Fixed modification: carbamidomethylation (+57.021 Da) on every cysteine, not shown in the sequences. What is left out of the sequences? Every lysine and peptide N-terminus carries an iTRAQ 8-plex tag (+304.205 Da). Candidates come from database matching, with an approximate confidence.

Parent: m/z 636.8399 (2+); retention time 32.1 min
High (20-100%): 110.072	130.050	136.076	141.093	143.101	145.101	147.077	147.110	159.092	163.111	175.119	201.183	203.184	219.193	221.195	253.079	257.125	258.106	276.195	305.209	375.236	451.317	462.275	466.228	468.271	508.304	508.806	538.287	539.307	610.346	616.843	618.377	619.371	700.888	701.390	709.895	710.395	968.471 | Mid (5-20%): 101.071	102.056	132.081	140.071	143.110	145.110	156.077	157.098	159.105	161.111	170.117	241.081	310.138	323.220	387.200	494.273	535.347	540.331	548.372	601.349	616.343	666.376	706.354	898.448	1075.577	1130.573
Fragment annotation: -
Sequences that fit: not identified

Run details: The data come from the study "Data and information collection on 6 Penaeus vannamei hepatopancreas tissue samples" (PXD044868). The sample derives from Penaeus vannamei. Recorded for this sample: material: hepatopancreas; treatment: white spot syndrome virus infection; time: 12 h post infection. Proteins were cut into peptides with trypsin. The experiment used Q Exactive HF as its mass spectrometer.